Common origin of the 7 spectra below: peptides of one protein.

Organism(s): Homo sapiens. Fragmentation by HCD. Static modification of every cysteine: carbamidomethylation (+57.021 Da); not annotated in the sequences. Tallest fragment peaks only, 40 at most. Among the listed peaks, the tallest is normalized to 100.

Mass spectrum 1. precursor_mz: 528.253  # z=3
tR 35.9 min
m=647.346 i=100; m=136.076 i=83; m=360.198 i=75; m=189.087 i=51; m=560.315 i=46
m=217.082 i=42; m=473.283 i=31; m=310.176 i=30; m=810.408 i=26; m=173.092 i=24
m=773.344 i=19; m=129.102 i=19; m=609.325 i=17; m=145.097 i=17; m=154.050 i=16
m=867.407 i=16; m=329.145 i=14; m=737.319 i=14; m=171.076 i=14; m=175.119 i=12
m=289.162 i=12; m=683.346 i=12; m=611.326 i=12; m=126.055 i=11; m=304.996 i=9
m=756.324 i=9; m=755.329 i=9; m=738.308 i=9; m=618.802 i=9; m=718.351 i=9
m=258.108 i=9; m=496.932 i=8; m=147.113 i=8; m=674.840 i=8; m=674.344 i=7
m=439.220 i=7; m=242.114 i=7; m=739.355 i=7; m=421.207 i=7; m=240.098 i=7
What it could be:
1. ATSSPSGNAYSSLANR [99%]
Matched peaks:
m=647.346 i=100 <y6>; m=136.076 i=83 <imm. Y>; m=360.198 i=75 <y3>; m=189.087 i=51 <internal TS>; m=560.315 i=46 <y5>
m=217.082 i=42 <?>; m=473.283 i=31 <y4>; m=310.176 i=30 <?>; m=810.408 i=26 <y7>; m=173.092 i=24 <b2>
m=773.344 i=19 <b9>; m=129.102 i=19 <?>; m=609.325 i=17 <?>; m=145.097 i=17 <a2>; m=154.050 i=16 <?>
m=867.407 i=16 <?>; m=329.145 i=14 <b4-H2O>; m=737.319 i=14 <?>; m=171.076 i=14 <internal TS-H2O>; m=175.119 i=12 <y1>
m=289.162 i=12 <y2>; m=683.346 i=12 <?>; m=611.326 i=12 <?>; m=126.055 i=11 <?>; m=304.996 i=9 <?>
m=756.324 i=9 <?>; m=755.329 i=9 <b9-H2O>; m=738.308 i=9 <?>; m=618.802 i=9 <y12 2+>; m=718.351 i=9 <?>
m=258.108 i=9 <?>; m=496.932 i=8 <?>; m=147.113 i=8 <?>; m=674.840 i=8 <?>; m=674.344 i=7 <?>
m=439.220 i=7 <?>; m=242.114 i=7 <b3-H2O>; m=739.355 i=7 <?>; m=421.207 i=7 <?>; m=240.098 i=7 <?>

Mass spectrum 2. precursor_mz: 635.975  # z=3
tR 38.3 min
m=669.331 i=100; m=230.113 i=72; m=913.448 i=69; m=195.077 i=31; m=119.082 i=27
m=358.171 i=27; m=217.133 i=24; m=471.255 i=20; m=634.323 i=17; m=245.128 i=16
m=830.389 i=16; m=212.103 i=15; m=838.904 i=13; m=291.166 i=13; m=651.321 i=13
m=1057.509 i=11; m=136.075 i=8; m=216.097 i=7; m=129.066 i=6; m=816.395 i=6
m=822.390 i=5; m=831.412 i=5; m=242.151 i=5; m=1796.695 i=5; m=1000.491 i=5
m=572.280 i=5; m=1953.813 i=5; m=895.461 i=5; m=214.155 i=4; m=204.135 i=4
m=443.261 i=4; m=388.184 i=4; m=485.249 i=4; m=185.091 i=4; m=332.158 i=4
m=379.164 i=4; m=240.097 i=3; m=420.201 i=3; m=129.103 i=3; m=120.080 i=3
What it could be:
1. TQQIYSQGSPFPSGHSGK [99%]
Matched peaks:
m=669.331 i=100 <y7>; m=230.113 i=72 <b2>; m=913.448 i=69 <y9>; m=195.077 i=31 <?>; m=119.082 i=27 <?>
m=358.171 i=27 <b3>; m=217.133 i=24 <internal PF-CO>; m=471.255 i=20 <b4>; m=634.323 i=17 <b5>; m=245.128 i=16 <internal PF>
m=830.389 i=16 <y16-NH3 2+>; m=212.103 i=15 <b2-H2O>; m=838.904 i=13 <y16 2+>; m=291.166 i=13 <y3>; m=651.321 i=13 <y7-H2O>
m=1057.509 i=11 <y11>; m=136.075 i=8 <imm. Y>; m=216.097 i=7 <internal SQ>; m=129.066 i=6 <?>; m=816.395 i=6 <y8>
m=822.390 i=5 <?>; m=831.412 i=5 <b7-H2O>; m=242.151 i=5 <internal QI>; m=1796.695 i=5 <?>; m=1000.491 i=5 <y10>
m=572.280 i=5 <y6>; m=1953.813 i=5 <?>; m=895.461 i=5 <?>; m=214.155 i=4 <internal QI-CO>; m=204.135 i=4 <y2>
m=443.261 i=4 <a4>; m=388.184 i=4 <?>; m=485.249 i=4 <y5>; m=185.091 i=4 <internal SP>; m=332.158 i=4 <internal SPF>
m=379.164 i=4 <internal YSQ>; m=240.097 i=3 <?>; m=420.201 i=3 <?>; m=129.103 i=3 <y1-H2O>; m=120.080 i=3 <imm. F>

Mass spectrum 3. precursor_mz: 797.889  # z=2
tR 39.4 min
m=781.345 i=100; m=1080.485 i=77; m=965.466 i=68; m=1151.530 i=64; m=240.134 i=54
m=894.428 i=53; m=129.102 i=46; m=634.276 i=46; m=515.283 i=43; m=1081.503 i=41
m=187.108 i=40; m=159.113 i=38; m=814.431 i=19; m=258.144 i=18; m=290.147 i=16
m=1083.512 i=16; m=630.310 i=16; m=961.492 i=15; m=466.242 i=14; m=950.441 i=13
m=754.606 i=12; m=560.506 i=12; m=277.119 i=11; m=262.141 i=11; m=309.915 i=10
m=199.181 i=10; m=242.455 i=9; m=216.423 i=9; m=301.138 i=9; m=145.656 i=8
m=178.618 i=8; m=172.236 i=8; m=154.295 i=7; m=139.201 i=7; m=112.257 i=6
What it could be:
1. SVEKADAIFSQERD [99%]
Matched peaks:
m=781.345 i=100 <y6>; m=1080.485 i=77 <y9>; m=965.466 i=68 <y8>; m=1151.530 i=64 <y10>; m=240.134 i=54 <internal EK-H2O>
m=894.428 i=53 <y7>; m=129.102 i=46 <?>; m=634.276 i=46 <y5>; m=515.283 i=43 <b5>; m=1081.503 i=41 <?>
m=187.108 i=40 <b2>; m=159.113 i=38 <a2>; m=814.431 i=19 <b8>; m=258.144 i=18 <internal EK>; m=290.147 i=16 <y2>
m=1083.512 i=16 <?>; m=630.310 i=16 <b6>; m=961.492 i=15 <b9>; m=466.242 i=14 <?>; m=950.441 i=13 <?>
m=754.606 i=12 <?>; m=560.506 i=12 <?>; m=277.119 i=11 <?>; m=262.141 i=11 <?>; m=309.915 i=10 <?>
m=199.181 i=10 <?>; m=242.455 i=9 <?>; m=216.423 i=9 <?>; m=301.138 i=9 <?>; m=145.656 i=8 <?>
m=178.618 i=8 <?>; m=172.236 i=8 <?>; m=154.295 i=7 <?>; m=139.201 i=7 <?>; m=112.257 i=6 <?>

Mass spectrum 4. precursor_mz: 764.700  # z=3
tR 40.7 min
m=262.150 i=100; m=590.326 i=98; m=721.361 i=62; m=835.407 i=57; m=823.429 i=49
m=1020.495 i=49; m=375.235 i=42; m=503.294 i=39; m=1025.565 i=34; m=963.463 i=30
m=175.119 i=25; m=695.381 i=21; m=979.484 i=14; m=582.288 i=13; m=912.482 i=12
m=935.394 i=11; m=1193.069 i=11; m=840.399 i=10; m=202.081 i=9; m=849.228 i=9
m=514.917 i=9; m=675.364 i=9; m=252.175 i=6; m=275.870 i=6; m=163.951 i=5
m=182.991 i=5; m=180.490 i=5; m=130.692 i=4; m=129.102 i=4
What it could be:
1. VPGVNDIQSSSSTGQNMSQISR [99%]
Matched peaks:
m=262.150 i=100 <y2>; m=590.326 i=98 <y5>; m=721.361 i=62 <y6>; m=835.407 i=57 <y7>; m=823.429 i=49 <b8>
m=1020.495 i=49 <y9>; m=375.235 i=42 <y3>; m=503.294 i=39 <y4>; m=1025.565 i=34 <?>; m=963.463 i=30 <y8>
m=175.119 i=25 <y1>; m=695.381 i=21 <?>; m=979.484 i=14 <b10-H2O>; m=582.288 i=13 <b6>; m=912.482 i=12 <?>
m=935.394 i=11 <?>; m=1193.069 i=11 <?>; m=840.399 i=10 <?>; m=202.081 i=9 <?>; m=849.228 i=9 <?>
m=514.917 i=9 <?>; m=675.364 i=9 <?>; m=252.175 i=6 <?>; m=275.870 i=6 <?>; m=163.951 i=5 <?>
m=182.991 i=5 <?>; m=180.490 i=5 <?>; m=130.692 i=4 <?>; m=129.102 i=4 <?>

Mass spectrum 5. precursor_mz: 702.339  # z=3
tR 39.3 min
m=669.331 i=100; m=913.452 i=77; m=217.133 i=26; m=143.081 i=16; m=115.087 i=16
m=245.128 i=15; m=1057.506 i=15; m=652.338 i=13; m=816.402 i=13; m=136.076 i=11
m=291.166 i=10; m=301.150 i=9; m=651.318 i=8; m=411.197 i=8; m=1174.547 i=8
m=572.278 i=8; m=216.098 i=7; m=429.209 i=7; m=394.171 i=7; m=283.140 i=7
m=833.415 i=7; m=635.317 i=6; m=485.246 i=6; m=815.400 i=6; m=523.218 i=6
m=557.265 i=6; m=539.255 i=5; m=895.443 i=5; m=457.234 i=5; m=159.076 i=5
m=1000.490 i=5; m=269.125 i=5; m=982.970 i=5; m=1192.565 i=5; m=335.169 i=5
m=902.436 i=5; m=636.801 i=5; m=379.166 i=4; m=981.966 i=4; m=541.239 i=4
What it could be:
1. AAGTQQIYSQGSPFPSGHSGK [99%]
Matched peaks:
m=669.331 i=100 <y7>; m=913.452 i=77 <y9>; m=217.133 i=26 <internal PF-CO>; m=143.081 i=16 <b2>; m=115.087 i=16 <a2>
m=245.128 i=15 <internal PF>; m=1057.506 i=15 <y11>; m=652.338 i=13 <b7-H2O>; m=816.402 i=13 <y8>; m=136.076 i=11 <imm. Y>
m=291.166 i=10 <y3>; m=301.150 i=9 <b4>; m=651.318 i=8 <y7-H2O>; m=411.197 i=8 <b5-H2O>; m=1174.547 i=8 <b12-H2O>
m=572.278 i=8 <y6>; m=216.098 i=7 <internal SQ>; m=429.209 i=7 <b5>; m=394.171 i=7 <?>; m=283.140 i=7 <b4-H2O>
m=833.415 i=7 <b8>; m=635.317 i=6 <?>; m=485.246 i=6 <y5>; m=815.400 i=6 <b8-H2O>; m=523.218 i=6 <?>
m=557.265 i=6 <b6>; m=539.255 i=5 <b6-H2O>; m=895.443 i=5 <y9-H2O>; m=457.234 i=5 <y9 2+>; m=159.076 i=5 <internal GT>
m=1000.490 i=5 <y10>; m=269.125 i=5 <?>; m=982.970 i=5 <?>; m=1192.565 i=5 <b12>; m=335.169 i=5 <y7 2+>
m=902.436 i=5 <b9-H2O>; m=636.801 i=5 <y13 2+>; m=379.166 i=4 <?>; m=981.966 i=4 <y19 2+>; m=541.239 i=4 <?>

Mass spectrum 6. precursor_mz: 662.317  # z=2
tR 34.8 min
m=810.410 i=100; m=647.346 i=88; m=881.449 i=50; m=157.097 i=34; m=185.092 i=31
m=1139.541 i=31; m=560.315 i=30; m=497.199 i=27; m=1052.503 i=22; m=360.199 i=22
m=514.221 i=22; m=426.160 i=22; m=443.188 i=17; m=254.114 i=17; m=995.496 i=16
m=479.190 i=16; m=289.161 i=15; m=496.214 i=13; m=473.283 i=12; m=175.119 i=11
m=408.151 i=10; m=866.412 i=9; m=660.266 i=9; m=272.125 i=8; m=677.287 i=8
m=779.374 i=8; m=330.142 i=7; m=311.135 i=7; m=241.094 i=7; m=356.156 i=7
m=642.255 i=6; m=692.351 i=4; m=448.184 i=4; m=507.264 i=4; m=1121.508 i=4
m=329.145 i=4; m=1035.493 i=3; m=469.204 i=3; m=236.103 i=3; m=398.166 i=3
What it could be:
1. SPSGNAYSSLANR [99%]
Matched peaks:
m=810.410 i=100 <y7>; m=647.346 i=88 <y6>; m=881.449 i=50 <y8>; m=157.097 i=34 <a2>; m=185.092 i=31 <b2>
m=1139.541 i=31 <y11>; m=560.315 i=30 <y5>; m=497.199 i=27 <b6-NH3>; m=1052.503 i=22 <y10>; m=360.199 i=22 <y3>
m=514.221 i=22 <b6>; m=426.160 i=22 <b5-NH3>; m=443.188 i=17 <b5>; m=254.114 i=17 <b3-H2O>; m=995.496 i=16 <y9>
m=479.190 i=16 <?>; m=289.161 i=15 <y2>; m=496.214 i=13 <b6-H2O>; m=473.283 i=12 <y4>; m=175.119 i=11 <y1>
m=408.151 i=10 <?>; m=866.412 i=9 <?>; m=660.266 i=9 <b7-NH3>; m=272.125 i=8 <b3>; m=677.287 i=8 <b7>
m=779.374 i=8 <?>; m=330.142 i=7 <internal SGNA>; m=311.135 i=7 <b4-H2O>; m=241.094 i=7 <?>; m=356.156 i=7 <internal PSGN>
m=642.255 i=6 <?>; m=692.351 i=4 <?>; m=448.184 i=4 <?>; m=507.264 i=4 <?>; m=1121.508 i=4 <?>
m=329.145 i=4 <b4>; m=1035.493 i=3 <?>; m=469.204 i=3 <?>; m=236.103 i=3 <?>; m=398.166 i=3 <?>

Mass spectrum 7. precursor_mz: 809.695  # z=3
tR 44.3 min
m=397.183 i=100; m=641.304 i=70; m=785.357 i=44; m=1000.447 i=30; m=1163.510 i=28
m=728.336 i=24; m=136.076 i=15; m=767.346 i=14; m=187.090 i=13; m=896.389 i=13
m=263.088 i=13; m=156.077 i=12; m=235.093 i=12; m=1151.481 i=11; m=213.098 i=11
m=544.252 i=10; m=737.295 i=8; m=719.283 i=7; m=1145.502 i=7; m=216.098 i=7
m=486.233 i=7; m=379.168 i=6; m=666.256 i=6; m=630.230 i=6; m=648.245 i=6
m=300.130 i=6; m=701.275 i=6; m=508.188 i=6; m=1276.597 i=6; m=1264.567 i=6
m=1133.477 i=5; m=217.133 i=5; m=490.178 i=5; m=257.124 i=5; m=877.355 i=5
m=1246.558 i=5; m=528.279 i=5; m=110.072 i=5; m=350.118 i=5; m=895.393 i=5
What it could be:
1. MMSSASAAGTQQIYSQGSPFPSGH [99%]
Matched peaks:
m=397.183 i=100 <y4>; m=641.304 i=70 <y6>; m=785.357 i=44 <y8>; m=1000.447 i=30 <y10>; m=1163.510 i=28 <y11>
m=728.336 i=24 <y7>; m=136.076 i=15 <imm. Y>; m=767.346 i=14 <y8-H2O>; m=187.090 i=13 <?>; m=896.389 i=13 <y9-NH3>
m=263.088 i=13 <b2>; m=156.077 i=12 <y1>; m=235.093 i=12 <a2>; m=1151.481 i=11 <b12>; m=213.098 i=11 <y2>
m=544.252 i=10 <y5>; m=737.295 i=8 <b8>; m=719.283 i=7 <b8-H2O>; m=1145.502 i=7 <y11-H2O>; m=216.098 i=7 <internal SQ>
m=486.233 i=7 <internal PFPSG>; m=379.168 i=6 <y4-H2O>; m=666.256 i=6 <b7>; m=630.230 i=6 <?>; m=648.245 i=6 <b7-H2O>
m=300.130 i=6 <y3>; m=701.275 i=6 <?>; m=508.188 i=6 <b5>; m=1276.597 i=6 <y12>; m=1264.567 i=6 <b13>
m=1133.477 i=5 <b12-H2O>; m=217.133 i=5 <?>; m=490.178 i=5 <b5-H2O>; m=257.124 i=5 <internal QQ>; m=877.355 i=5 <b10-H2O>
m=1246.558 i=5 <b13-H2O>; m=528.279 i=5 <?>; m=110.072 i=5 <imm. H>; m=350.118 i=5 <b3>; m=895.393 i=5 <?>

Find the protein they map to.
Aryl hydrocarbon receptor nuclear translocator 2 (ARNT2, Q9HBZ2).

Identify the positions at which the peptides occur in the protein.
SVEKADAIFSQERD (479-492), MMSSASAAGTQQIYSQGSPFPSGH (509-532), AAGTQQIYSQGSPFPSGHSGK (515-535), TQQIYSQGSPFPSGHSGK (518-535), VPGVNDIQSSSSTGQNMSQISR (544-565), ATSSPSGNAYSSLANR (620-635), SPSGNAYSSLANR (623-635).

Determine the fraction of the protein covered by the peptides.
That is 79 of 717 residues, so 11%.